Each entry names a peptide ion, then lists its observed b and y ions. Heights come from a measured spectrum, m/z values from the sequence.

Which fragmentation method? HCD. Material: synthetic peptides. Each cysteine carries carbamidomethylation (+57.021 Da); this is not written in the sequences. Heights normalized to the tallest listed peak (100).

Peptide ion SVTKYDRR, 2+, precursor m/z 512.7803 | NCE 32
175.119 : 90 <y1>
187.108 : 100 <b2>
288.155 : 7 <b3>
331.220 : 77 <y2>
369.206 : 12 <y5²⁺>
419.730 : 44 <y6²⁺>
609.310 : 10 <y4>
694.341 : 66 <b6>
737.405 : 11 <y5>
838.453 : 11 <y6>
850.442 : 20 <b7>

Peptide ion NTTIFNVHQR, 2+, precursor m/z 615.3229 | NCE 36
175.119 : 19 <y1>
216.098 : 35 <b2>
303.178 : 15 <y2>
317.146 : 5 <b3>
400.712 : 6 <y6²⁺>
440.236 : 27 <y3>
457.254 : 5 <y7²⁺>
539.305 : 12 <y4>
577.298 : 6 <b5>
653.348 : 36 <y5>
800.416 : 100 <y6>
913.500 : 42 <y7>
1014.548 : 36 <y8>

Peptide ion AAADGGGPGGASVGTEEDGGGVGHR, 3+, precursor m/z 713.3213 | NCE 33
143.081 : 75 <b2>
175.119 : 27 <y1>
214.119 : 20 <b3>
291.659 : 3 <y6²⁺>
312.178 : 10 <y2>
320.170 : 7 <y7²⁺>
329.146 : 9 <b4>
369.199 : 33 <y3>
377.683 : 2 <y8²⁺>
386.167 : 2 <b5>
442.204 : 6 <y9²⁺>
468.268 : 7 <y4>
500.210 : 2 <b7>
506.726 : 2 <y10²⁺>
525.289 : 13 <y5>
557.250 : 5 <y11²⁺>
582.311 : 17 <y6>
585.760 : 7 <y12²⁺>
635.295 : 6 <y13²⁺>
639.332 : 82 <y7>
678.811 : 7 <y14²⁺>
711.306 : 5 <b10>
742.840 : 9 <y16²⁺>
754.359 : 47 <y8>
771.351 : 7 <y17²⁺>
782.343 : 5 <b11>
819.877 : 66 <y18²⁺>
848.388 : 18 <y19²⁺>
869.375 : 6 <b12>
876.898 : 7 <y20²⁺>
883.402 : 47 <y9>
905.409 : 19 <y21²⁺>
962.923 : 7 <y22²⁺>
998.441 : 2 <y23²⁺>
1012.444 : 31 <y10>
1113.492 : 20 <y11>
1170.513 : 100 <y12>
1269.582 : 21 <y13>
1356.614 : 32 <y14>
1427.651 : 9 <y15>
1484.672 : 5 <y16>
1541.694 : 6 <y17>

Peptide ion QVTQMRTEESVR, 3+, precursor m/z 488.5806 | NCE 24
175.119 : 2 <y1>
228.134 : 5 <b2>
329.182 : 2 <b3>
361.219 : 5 <y3>
438.730 : 19 <y7²⁺>
490.262 : 8 <y4>
504.251 : 48 <y8²⁺>
568.280 : 32 <y9²⁺>
588.281 : 1 <b5>
618.804 : 100 <y10²⁺>
619.305 : 54 <y5>
668.338 : 9 <y11²⁺>
720.352 : 4 <y6>

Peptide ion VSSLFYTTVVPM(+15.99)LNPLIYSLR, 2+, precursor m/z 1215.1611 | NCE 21
175.119 : 4 <y1>
288.203 : 1 <y2>
375.235 : 5 <y3>
387.224 : 1 <b4>
534.292 : 5 <b5>
538.298 : 15 <y4>
651.382 : 3 <y5>
697.356 : 6 <b6>
716.405 : 1 <y12²⁺>
798.403 : 4 <b7>
861.519 : 9 <y7>
899.451 : 7 <b8>
975.562 : 6 <y8>
998.519 : 20 <b9>
1088.646 : 2 <y9>
1097.588 : 31 <b10>
1235.682 : 1 <y10>
1332.734 : 100 <y11>
1341.676 : 1 <b12>
1431.803 : 40 <y12>
1454.760 : 1 <b13>
1530.871 : 6 <y13>
1631.919 : 4 <y14>
1732.967 : 4 <y15>
1896.030 : 2 <y16>

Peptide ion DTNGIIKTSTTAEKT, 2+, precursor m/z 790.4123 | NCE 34
120.066 : 2 <y1>
217.082 : 15 <b2>
248.160 : 55 <y2>
331.125 : 7 <b3>
377.203 : 9 <y3>
388.146 : 100 <b4>
448.240 : 9 <y4>
483.759 : 1 <y9²⁺>
501.230 : 32 <b5>
549.288 : 8 <y5>
566.796 : 1 <b11²⁺>
614.314 : 12 <b6>
625.354 : 4 <y12²⁺>
650.336 : 5 <y6>
682.375 : 7 <y13²⁺>
730.883 : 2 <b14²⁺>
732.899 : 5 <y14²⁺>
737.368 : 8 <y7>
742.409 : 2 <b7>
838.415 : 15 <y8>
843.457 : 8 <b8>
930.489 : 3 <b9>
966.510 : 22 <y9>
1031.537 : 2 <b10>
1079.594 : 23 <y10>
1132.584 : 1 <b11>
1192.678 : 2 <y11>
1203.622 : 3 <b12>
1249.700 : 3 <y12>
1332.664 : 6 <b13>
1363.743 : 1 <y13>

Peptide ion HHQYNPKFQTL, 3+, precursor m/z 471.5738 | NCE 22
132.102 : 38 <y1>
202.095 : 2 <b3²⁺>
233.150 : 26 <y2>
275.125 : 10 <b2>
283.627 : 7 <b4²⁺>
340.649 : 54 <b5²⁺>
367.216 : 9 <y6²⁺>
403.184 : 6 <b3>
424.237 : 2 <y7²⁺>
453.222 : 4 <b7²⁺>
526.757 : 7 <b8²⁺>
566.247 : 11 <b4>
590.786 : 52 <b9²⁺>
636.372 : 1 <y5>
641.310 : 100 <b10²⁺>
680.290 : 23 <b5>
733.424 : 26 <y6>
777.343 : 1 <b6>
847.467 : 3 <y7>
905.438 : 1 <b7>

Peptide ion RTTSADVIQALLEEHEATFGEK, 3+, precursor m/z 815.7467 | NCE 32
147.113 : 34 <y1>
333.177 : 15 <y3>
366.188 : 16 <b7²⁺>
422.730 : 37 <b8²⁺>
459.719 : 12 <y8²⁺>
480.245 : 16 <y4>
486.759 : 32 <b9²⁺>
517.273 : 6 <b5>
522.278 : 48 <b10²⁺>
524.241 : 6 <y9²⁺>
578.820 : 11 <b11²⁺>
581.293 : 13 <y5>
588.762 : 8 <y10²⁺>
632.300 : 58 <b6>
645.304 : 13 <y11²⁺>
652.330 : 23 <y6>
701.846 : 14 <y12²⁺>
731.368 : 100 <b7>
737.365 : 9 <y13²⁺>
781.373 : 25 <y7>
844.452 : 60 <b8>
897.455 : 16 <b16²⁺>
918.432 : 21 <y8>
932.974 : 13 <b17²⁺>
972.511 : 25 <b9>
1043.548 : 42 <b10>
1047.474 : 18 <y9>
1156.632 : 17 <b11>
1176.517 : 32 <y10>
1289.601 : 30 <y11>
1402.685 : 10 <y12>
1473.722 : 11 <y13>
1527.801 : 13 <b14>

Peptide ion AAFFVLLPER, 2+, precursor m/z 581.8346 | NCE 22
143.081 : 5 <b2>
175.119 : 2 <y1>
290.150 : 33 <b3>
304.162 : 1 <y2>
363.729 : 1 <y6²⁺>
401.214 : 65 <y3>
437.218 : 26 <b4>
510.797 : 23 <y8²⁺>
514.298 : 65 <y4>
536.287 : 36 <b5>
546.316 : 1 <y9²⁺>
627.382 : 100 <y5>
649.371 : 30 <b6>
726.451 : 59 <y6>
762.455 : 16 <b7>
859.508 : 1 <b8>
873.519 : 34 <y7>
988.550 : 1 <b9>
1020.588 : 6 <y8>
1091.625 : 1 <y9>